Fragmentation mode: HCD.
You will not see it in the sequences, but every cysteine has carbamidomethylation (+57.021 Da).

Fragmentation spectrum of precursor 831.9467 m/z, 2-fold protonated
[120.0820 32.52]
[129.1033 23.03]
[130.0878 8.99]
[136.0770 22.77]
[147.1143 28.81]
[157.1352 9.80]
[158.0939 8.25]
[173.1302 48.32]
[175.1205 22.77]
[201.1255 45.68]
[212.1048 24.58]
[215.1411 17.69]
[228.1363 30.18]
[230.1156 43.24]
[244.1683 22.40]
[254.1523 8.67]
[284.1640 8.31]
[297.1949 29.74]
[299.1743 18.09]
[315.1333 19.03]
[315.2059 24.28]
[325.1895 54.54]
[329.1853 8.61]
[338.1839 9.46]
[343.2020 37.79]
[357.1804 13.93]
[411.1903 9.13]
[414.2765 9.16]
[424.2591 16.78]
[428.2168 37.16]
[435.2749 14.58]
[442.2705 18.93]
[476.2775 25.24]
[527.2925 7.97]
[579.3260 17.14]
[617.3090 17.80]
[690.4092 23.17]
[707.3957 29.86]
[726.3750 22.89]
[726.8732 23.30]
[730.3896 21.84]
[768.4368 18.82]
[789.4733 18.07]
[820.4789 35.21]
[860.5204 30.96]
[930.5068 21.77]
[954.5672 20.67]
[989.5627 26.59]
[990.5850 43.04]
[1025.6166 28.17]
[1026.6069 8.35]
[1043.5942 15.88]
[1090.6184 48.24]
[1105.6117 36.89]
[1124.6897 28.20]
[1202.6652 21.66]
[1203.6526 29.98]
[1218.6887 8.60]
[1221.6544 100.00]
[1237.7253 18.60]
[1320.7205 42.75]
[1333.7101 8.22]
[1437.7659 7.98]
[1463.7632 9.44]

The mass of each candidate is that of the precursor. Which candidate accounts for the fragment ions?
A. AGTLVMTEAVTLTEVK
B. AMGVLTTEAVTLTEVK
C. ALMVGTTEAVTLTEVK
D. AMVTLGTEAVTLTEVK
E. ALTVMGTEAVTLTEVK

AGTLVMTEAVTLTEVK (A). Matching b and y ions: 12 for A, 7 for B, 7 for C, 7 for D and 7 for E.

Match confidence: probable
Peak assignments: 129.1033 y1-H2O, 130.0878 y1-NH3, 147.1143 y1, 212.1048 b3-H2O, 230.1156 b3, 315.2059 a4, 325.1895 b4-H2O, 343.2020 b4, 414.2765 a5, 424.2591 b5-H2O, 442.2705 b5, 476.2775 y4, 690.4092 y6, 789.4733 y7, 860.5204 y8, 989.5627 y9, 1090.6184 y10, 1203.6526 y11-H2O, 1221.6544 y11, 1320.7205 y12